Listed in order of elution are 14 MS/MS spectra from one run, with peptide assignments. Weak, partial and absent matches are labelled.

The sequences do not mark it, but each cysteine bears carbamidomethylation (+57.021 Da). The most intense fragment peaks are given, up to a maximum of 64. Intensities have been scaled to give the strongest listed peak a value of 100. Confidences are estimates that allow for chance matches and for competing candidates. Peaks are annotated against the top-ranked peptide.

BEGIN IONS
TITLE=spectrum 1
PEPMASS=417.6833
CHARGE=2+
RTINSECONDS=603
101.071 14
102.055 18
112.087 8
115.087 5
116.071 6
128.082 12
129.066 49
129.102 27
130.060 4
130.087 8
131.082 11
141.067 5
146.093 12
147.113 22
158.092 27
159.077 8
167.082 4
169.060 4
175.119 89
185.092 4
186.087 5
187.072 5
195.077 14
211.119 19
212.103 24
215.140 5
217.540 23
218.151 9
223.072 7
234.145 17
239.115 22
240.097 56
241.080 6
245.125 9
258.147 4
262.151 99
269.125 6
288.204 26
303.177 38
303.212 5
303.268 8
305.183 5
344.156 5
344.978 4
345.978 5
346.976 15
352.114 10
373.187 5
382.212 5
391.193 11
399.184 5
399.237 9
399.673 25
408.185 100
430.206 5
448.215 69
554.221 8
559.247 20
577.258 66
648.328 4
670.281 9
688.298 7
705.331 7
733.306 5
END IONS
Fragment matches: 175.119: y1 +R; 733.306: y6; 159.077: b2 +TG; 158.092: y1-NH3; 141.067: b2-H2O; 131.082: a2; 101.071: immonium Q; 102.055: immonium E; 112.087: immonium R-NH3
Proposed peptide: TGDQEER
Chance of being right: 0.55
Next best: EAGDAESR (confidence 0.15); none of these (confidence 0.30)

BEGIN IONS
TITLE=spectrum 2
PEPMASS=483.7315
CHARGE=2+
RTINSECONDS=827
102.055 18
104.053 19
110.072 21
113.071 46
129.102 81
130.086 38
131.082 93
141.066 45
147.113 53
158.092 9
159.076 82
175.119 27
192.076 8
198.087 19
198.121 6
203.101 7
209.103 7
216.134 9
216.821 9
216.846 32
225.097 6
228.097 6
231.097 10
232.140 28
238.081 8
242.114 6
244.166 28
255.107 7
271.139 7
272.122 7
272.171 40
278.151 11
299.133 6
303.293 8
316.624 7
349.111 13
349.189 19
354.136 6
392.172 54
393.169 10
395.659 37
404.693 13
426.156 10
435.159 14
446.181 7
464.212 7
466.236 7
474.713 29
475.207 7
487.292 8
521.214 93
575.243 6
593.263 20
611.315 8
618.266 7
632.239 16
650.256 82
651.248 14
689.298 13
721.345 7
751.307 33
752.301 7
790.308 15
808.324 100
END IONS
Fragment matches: 147.113: y1 +K; 278.151: y2 +M; 349.189: y3 +A; 464.212: y4 +D; 593.263: y5 +E; 721.345: y6 +K; 404.693: y7++ +S; 159.076: b2 +GT; 618.266: b6; 689.298: b7 +A; 129.102: y1-H2O; 130.086: y1-NH3; 575.243: y5-H2O; 141.066: b2-H2O; 228.097: b3-H2O; 131.082: a2; 474.713: prec-H2O++; 475.207: prec-NH3++; 102.055: immonium E; 104.053: immonium M
Proposed peptide: GTSKEDAMK
Chance of being right: 0.99
Next best: none in contention
Matched intensity: 39%
Bond coverage: 7 of 8
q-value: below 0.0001

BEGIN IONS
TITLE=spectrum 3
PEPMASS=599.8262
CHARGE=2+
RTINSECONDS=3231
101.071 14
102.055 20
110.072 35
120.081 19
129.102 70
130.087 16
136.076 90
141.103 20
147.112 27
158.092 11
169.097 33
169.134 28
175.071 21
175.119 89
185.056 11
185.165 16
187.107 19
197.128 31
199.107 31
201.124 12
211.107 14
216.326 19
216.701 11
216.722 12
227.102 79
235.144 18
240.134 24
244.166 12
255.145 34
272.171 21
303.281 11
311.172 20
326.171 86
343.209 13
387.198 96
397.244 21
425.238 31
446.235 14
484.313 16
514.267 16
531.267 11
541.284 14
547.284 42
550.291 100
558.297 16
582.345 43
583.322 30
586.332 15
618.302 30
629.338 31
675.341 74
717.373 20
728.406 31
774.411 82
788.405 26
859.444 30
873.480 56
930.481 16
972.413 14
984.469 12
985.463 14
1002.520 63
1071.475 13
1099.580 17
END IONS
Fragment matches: 175.119: y1 +R; 272.171: y2 +P; 446.235: y4 +SS; 547.284: y5 +T; 675.341: y6 +Q; 774.411: y7 +V; 873.480: y8 +V; 1002.520: y9 +E; 1099.580: y10 +P; 550.291: y10++; 197.128: b2 +VP; 326.171: b3 +E; 425.238: b4 +V; 158.092: y1-NH3; 255.145: y2-NH3; 541.284: y10-H2O++; 169.134: a2; 397.244: a4; 175.071: internal SS; 199.107: internal PE-CO; 227.102: internal PE; 101.071: immonium Q; 102.055: immonium E
Proposed peptide: VPEVVQTSSPR
Chance of being right: 0.99
Next best: none in contention
Matched intensity: 49%
Bond coverage: 9 of 10
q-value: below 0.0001

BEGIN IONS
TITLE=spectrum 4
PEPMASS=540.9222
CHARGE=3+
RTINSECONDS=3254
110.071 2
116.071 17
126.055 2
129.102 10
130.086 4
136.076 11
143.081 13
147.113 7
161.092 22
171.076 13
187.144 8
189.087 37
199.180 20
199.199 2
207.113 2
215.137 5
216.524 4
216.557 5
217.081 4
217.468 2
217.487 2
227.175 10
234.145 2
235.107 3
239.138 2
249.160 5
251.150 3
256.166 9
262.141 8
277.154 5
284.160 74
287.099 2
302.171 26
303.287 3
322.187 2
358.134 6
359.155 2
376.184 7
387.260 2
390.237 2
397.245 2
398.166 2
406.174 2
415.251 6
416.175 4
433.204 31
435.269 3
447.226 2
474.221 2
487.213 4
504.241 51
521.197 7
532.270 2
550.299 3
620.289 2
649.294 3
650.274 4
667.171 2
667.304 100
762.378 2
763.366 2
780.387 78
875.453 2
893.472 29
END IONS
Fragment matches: 147.113: y1 +K; 234.145: y2 +S; 620.289: y5 +EQE; 251.150: b2 +HL; 322.187: b3 +A; 435.269: b4 +I; 550.299: b5 +D; 129.102: y1-H2O; 130.086: y1-NH3; 474.221: y4-NH3; 110.071: immonium H; 136.076: immonium Y
Proposed peptide: HLAIDSSNYEQESK
Chance of being right: 0.90
Next best: none in contention
Matched intensity: 7%
Bond coverage: 7 of 13
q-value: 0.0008
Probably co-isolated: STILYAGNDK, 2+, precursor 541.28. Ions: 189.087: b2; 262.141: y2; 302.171: b3; 376.184: y3; 433.204: y4; 504.241: y5; 667.304: y6; 780.387: y7; 893.472: y8

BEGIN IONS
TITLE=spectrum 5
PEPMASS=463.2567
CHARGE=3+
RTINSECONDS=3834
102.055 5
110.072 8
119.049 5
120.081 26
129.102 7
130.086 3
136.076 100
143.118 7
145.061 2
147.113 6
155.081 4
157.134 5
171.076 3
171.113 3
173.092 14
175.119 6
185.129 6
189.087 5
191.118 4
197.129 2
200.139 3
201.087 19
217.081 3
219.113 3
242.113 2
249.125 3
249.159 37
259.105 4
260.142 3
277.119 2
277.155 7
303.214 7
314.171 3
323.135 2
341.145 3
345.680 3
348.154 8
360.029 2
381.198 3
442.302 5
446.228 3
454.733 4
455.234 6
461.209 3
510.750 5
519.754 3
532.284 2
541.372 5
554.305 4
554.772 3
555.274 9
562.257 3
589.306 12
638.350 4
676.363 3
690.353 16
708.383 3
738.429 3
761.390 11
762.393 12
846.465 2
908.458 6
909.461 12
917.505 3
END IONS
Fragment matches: 147.113: y1 +K; 676.363: y6; 846.465: y8 +GI; 917.505: y9 +A; 145.061: b2 +SG; 259.105: b3 +N; 129.102: y1-H2O; 130.086: y1-NH3; 102.055: immonium E
Proposed peptide: SGNIVAGIANESKK
Chance of being right: 0.90
Next best: none in contention
Matched intensity: 8%
Bond coverage: 6 of 13
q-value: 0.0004

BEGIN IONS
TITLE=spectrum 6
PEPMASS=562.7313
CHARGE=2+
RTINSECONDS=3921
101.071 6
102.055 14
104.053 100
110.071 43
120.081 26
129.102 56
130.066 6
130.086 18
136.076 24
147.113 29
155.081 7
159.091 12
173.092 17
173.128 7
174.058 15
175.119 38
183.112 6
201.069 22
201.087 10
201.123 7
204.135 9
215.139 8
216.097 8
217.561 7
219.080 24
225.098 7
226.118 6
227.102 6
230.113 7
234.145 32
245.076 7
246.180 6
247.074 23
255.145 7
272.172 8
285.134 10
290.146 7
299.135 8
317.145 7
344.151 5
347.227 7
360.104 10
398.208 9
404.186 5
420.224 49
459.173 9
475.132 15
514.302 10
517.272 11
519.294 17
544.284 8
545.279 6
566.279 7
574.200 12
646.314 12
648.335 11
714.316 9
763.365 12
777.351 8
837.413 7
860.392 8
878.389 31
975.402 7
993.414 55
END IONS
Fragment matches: 147.113: y1 +K; 234.145: y2 +S; 420.224: y3 +W; 519.294: y4 +V; 648.335: y5 +E; 763.365: y6 +D; 878.389: y7 +D; 993.414: y8 +D; 247.074: b2 +MD; 129.102: y1-H2O; 130.086: y1-NH3; 975.402: y8-H2O; 219.080: a2; 245.076: internal DE; 360.104: internal DDE; 459.173: internal DDEV; 475.132: internal DDDE; 102.055: immonium E; 104.053: immonium M; 159.091: immonium W
Proposed peptide: MDDDEVWSK
Chance of being right: 0.99
Next best: none in contention
Matched intensity: 53%
Bond coverage: 8 of 8
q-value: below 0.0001

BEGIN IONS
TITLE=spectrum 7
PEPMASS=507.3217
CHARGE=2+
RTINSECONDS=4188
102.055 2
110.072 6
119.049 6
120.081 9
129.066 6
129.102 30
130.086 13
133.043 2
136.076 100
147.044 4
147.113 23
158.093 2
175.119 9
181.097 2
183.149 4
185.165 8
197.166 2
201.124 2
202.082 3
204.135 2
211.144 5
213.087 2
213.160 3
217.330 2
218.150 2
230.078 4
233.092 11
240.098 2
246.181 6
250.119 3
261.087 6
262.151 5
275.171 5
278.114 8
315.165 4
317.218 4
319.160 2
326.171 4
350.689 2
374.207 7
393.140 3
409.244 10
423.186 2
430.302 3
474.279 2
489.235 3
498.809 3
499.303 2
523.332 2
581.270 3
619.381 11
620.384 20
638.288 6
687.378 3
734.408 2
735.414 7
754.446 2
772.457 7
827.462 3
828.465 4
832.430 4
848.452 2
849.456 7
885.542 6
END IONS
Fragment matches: 147.113: y1 +K; 317.218: y3 +GL; 430.302: y4 +I; 772.457: y7 +NEV; 885.542: y8 +L; 754.446: b7; 129.102: y1-H2O; 130.086: y1-NH3; 498.809: prec-NH3++; 102.055: immonium E
Proposed peptide: KLNEVIGLK
Chance of being right: 0.90
Next best: none in contention
Matched intensity: 21%
Bond coverage: 6 of 8
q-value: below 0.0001

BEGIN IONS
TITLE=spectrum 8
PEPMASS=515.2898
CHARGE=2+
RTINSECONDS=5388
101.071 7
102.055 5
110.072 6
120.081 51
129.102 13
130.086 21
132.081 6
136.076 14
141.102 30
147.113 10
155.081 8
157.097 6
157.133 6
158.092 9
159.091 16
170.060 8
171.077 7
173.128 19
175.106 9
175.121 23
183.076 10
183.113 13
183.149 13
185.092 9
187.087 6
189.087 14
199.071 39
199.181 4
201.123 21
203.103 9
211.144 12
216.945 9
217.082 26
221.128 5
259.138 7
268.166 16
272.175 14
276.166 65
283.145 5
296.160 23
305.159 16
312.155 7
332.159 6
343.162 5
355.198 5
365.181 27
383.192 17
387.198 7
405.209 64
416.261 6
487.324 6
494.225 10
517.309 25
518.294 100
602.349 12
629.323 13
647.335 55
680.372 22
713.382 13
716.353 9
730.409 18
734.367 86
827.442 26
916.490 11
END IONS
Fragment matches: 147.113: y1 +K; 487.324: y4 +VQL; 602.349: y5 +D; 730.409: y6 +Q; 916.490: y7 +W; 129.102: y1-H2O; 130.086: y1-NH3; 713.382: y6-NH3; 272.175: a2; 101.071: immonium Q; 159.091: immonium W
Proposed peptide: IWQDVQLK
Chance of being right: 0.90
Next best: none in contention
Matched intensity: 12%
Bond coverage: 5 of 7
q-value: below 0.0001

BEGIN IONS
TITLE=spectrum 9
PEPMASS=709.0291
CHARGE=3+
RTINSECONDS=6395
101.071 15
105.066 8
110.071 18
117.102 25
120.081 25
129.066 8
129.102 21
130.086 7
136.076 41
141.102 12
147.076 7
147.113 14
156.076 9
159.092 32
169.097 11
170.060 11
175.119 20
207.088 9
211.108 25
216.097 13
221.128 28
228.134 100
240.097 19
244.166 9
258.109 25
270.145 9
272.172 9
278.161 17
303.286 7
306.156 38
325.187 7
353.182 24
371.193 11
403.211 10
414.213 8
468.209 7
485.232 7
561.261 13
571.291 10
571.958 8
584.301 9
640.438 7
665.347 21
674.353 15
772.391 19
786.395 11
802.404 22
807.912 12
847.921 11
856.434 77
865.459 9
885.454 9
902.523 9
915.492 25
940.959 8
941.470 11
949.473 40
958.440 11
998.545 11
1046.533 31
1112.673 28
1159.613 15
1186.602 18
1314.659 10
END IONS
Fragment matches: 147.113: y1 +K; 244.166: y2 +P; 786.395: y6; 885.454: y7 +V; 998.545: y8 +L; 1186.602: y10 +GM; 1314.659: y11 +Q; 772.391: y13++ +TQ; 807.912: y14++ +A; 856.434: y15++ +P; 571.291: y15+++; 949.473: y16++ +W; 228.134: b2 +VQ; 414.213: b3 +W; 941.470: b16++; 129.102: y1-H2O; 130.086: y1-NH3; 847.921: y15-NH3++; 940.959: y16-NH3++; 211.108: b2-NH3; 665.347: b6-H2O; 270.145: internal PAT; 101.071: immonium Q; 159.092: immonium W
Proposed peptide: VQWPATQQGMLVERPCPK
Chance of being right: 0.99
Next best: none in contention
Matched intensity: 45%
Bond coverage: 11 of 17
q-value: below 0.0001

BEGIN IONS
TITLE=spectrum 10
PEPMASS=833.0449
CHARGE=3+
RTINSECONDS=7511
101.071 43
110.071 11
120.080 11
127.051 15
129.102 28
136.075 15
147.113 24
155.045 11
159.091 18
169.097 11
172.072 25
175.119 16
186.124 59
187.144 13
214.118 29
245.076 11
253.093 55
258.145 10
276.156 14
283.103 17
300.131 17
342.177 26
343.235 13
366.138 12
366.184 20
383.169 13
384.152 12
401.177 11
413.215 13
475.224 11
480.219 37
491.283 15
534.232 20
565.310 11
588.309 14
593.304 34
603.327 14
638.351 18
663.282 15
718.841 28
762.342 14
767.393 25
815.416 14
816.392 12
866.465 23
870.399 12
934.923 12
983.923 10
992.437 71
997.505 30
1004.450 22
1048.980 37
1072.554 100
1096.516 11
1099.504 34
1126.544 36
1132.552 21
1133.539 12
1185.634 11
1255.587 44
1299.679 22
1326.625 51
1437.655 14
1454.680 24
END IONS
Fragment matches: 147.113: y1 +K; 276.156: y2 +E; 663.282: y5 +EEE; 1004.450: y8 +NNI; 1132.552: y9 +K; 870.399: y14++; 934.923: y15++ +E; 992.437: y16++ +D; 1048.980: y17++ +I; 1099.504: y18++ +T; 172.072: b2 +GN; 300.131: b3 +Q; 401.177: b4 +T; 129.102: y1-H2O; 258.145: y2-H2O; 983.923: y16-NH3++; 155.045: b2-NH3; 283.103: b3-NH3; 383.169: b4-H2O; 384.152: b4-NH3; 342.177: internal NNI; 101.071: immonium Q; 136.075: immonium Y
Proposed peptide: GNQTIDEEYDSIKNNIEEEEK
Chance of being right: 0.99
Next best: none in contention
Matched intensity: 35%
Bond coverage: 11 of 20
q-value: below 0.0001

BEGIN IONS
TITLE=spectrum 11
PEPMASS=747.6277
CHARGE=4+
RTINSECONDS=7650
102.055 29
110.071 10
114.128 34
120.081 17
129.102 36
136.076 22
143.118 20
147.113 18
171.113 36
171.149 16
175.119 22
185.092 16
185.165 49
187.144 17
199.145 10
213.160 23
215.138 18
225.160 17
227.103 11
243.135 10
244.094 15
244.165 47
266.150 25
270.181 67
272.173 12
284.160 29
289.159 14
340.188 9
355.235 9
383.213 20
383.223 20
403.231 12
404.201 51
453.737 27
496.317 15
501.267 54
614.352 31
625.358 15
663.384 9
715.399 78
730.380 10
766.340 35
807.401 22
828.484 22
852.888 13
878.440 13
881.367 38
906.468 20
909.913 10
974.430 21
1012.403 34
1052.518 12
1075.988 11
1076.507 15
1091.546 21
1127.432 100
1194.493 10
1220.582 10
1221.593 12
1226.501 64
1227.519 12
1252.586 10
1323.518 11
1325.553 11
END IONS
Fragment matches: 147.113: y1 +K; 244.165: y2 +P; 501.267: y5 +GAE; 614.352: y6 +I; 715.399: y7 +T; 828.484: y8 +I; 1075.988: y20++; 213.160: b2 +VI; 496.317: b5 +PSV; 129.102: y1-H2O; 185.165: a2; 266.150: internal PSV-H2O; 284.160: internal PSV; 340.188: internal IEP; 625.358: internal PSVVIE; 102.055: immonium E; 110.071: immonium H
Proposed peptide: VIPSVVIEPASNHEEEGENEITIGAEPK
Chance of being right: 0.90
Next best: none in contention
Matched intensity: 33%
Bond coverage: 9 of 27
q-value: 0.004
Probably co-isolated: GLVVDMDGFEEER, 2+, precursor 748.34. Ions: 171.113: b2; 175.119: y1; 270.181: b3; 766.340: y6; 881.367: y7; 1012.403: y8; 1127.432: y9; 1226.501: y10

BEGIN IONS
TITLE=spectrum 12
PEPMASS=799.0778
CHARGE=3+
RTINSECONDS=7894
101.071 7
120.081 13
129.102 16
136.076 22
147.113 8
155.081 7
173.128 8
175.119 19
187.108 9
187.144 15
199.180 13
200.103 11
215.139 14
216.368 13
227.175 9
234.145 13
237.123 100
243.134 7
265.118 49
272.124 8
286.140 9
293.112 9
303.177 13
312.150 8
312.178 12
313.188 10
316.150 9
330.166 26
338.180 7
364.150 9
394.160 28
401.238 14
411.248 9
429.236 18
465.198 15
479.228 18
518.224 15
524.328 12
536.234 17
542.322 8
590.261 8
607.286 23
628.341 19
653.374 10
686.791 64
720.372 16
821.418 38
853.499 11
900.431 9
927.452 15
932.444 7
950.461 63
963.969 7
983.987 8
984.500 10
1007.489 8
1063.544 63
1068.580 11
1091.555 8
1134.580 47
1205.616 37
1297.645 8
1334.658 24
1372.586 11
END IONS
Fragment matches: 175.119: y1 +R; 312.178: y2 +H; 411.248: y3 +V; 524.328: y4 +L; 653.374: y5 +E; 853.499: y7 +SL; 1068.580: y9 +SQ; 1297.645: y11 +ND; 927.452: y16++; 983.987: y17++ +I; 215.139: b2 +LT; 330.166: b3 +D; 429.236: b4 +V; 542.322: b5 +I; 312.150: b3-H2O; 187.144: a2; 401.238: a4; 101.071: immonium Q
Proposed peptide: LTDVILEADQNDSQSLELVHR
Chance of being right: 0.99
Next best: none in contention
Matched intensity: 20%
Bond coverage: 12 of 20
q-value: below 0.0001

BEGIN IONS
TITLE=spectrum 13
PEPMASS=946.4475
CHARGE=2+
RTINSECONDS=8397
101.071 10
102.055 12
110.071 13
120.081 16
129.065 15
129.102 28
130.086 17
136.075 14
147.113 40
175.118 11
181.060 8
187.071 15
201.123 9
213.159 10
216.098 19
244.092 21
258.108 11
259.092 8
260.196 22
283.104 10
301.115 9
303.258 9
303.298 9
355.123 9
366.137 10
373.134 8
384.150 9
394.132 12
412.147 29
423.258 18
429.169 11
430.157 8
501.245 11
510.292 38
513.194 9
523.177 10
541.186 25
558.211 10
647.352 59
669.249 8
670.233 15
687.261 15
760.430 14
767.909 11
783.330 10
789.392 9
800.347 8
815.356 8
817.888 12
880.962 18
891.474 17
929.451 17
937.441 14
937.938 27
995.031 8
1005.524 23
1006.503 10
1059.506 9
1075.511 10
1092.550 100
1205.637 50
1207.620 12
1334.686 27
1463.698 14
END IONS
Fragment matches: 147.113: y1 +K; 260.196: y2 +I; 423.258: y3 +Y; 510.292: y4 +S; 647.352: y5 +H; 760.430: y6 +I; 891.474: y7 +M; 1005.524: y8 +N; 1092.550: y9 +S; 1205.637: y10 +I; 1334.686: y11 +E; 1463.698: y12 +E; 789.392: y13++ +N; 817.888: y14++ +G; 129.065: b2 +AG; 258.108: b3 +E; 429.169: b5 +GN; 558.211: b6 +E; 687.261: b7 +E; 800.347: b8 +I; 129.102: y1-H2O; 130.086: y1-NH3; 1075.511: y9-NH3; 412.147: b5-NH3; 541.186: b6-NH3; 669.249: b7-H2O; 670.233: b7-NH3; 783.330: b8-NH3; 101.071: a2; 937.441: prec-H2O++; 937.938: prec-NH3++; 187.071: internal GE; 201.123: internal IS; 216.098: internal NE-CO; 244.092: internal NE; 259.092: internal EE; 283.104: internal EGN-H2O; 301.115: internal EGN; 355.123: internal NEE-H2O; 373.134: internal NEE; 430.157: internal EGNE; 501.245: internal IHSY; 102.055: immonium E; 110.071: immonium H; 136.075: immonium Y
Proposed peptide: AGEGNEEISNMIHSYIK
Chance of being right: 0.99
Next best: none in contention
Matched intensity: 81%
Bond coverage: 15 of 16
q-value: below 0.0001

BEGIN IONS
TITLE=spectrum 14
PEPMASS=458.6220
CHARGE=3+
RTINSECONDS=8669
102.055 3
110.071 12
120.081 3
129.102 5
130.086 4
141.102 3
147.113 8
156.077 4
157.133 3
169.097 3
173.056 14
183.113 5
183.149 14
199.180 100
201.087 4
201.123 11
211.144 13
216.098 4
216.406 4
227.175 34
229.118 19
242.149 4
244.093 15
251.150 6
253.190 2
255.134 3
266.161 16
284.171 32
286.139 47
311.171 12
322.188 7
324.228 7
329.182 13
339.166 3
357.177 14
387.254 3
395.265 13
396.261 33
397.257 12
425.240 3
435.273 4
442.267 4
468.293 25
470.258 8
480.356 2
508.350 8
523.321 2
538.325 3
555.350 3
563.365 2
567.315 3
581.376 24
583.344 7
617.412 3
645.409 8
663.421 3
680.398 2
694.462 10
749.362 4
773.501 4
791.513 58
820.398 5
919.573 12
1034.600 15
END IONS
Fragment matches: 147.113: y1 +K; 284.171: y2 +H; 397.257: y3 +I; 468.293: y4 +A; 581.376: y5 +I; 694.462: y6 +L; 791.513: y7 +P; 396.261: y7++; 919.573: y9 +GA; 1034.600: y10 +D; 227.175: b2 +LL; 583.344: b6; 680.398: b7 +P; 129.102: y1-H2O; 130.086: y1-NH3; 266.161: y2-H2O; 199.180: a2; 555.350: a6; 141.102: internal AP-CO; 169.097: internal AP; 173.056: internal DG; 183.149: internal PL-CO; 201.123: internal LD-CO; 211.144: internal PL; 229.118: internal LD; 244.093: internal DGA; 251.150: internal IH; 286.139: internal LDG; 322.188: internal AIH; 324.228: internal PLI; 357.177: internal LDGA; 395.265: internal APLI; 435.273: internal IAIH; 508.350: internal PLIAI; 645.409: internal PLIAIH; 110.071: immonium H
Proposed peptide: LLLDGAPLIAIHK
Chance of being right: 0.99
Next best: none in contention
Matched intensity: 84%
Bond coverage: 10 of 12
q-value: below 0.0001

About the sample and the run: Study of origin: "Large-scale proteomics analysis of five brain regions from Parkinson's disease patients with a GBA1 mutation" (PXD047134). Origin (species): Homo sapiens. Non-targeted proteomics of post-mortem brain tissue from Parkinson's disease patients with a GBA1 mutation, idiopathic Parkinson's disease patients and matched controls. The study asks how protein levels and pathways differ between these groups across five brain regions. Tissue lysed in 5% SDS, S-Trap digestion with trypsin, nanoUPLC C18 (T3 HSS) 150 min gradient, Q Exactive HFX, data-dependent acquisition Top20. Experimental condition: material: brain tissue; clinical group: idiopathic Parkinson's disease. Proteolysis was carried out with trypsin. The fragmentation method was HCD.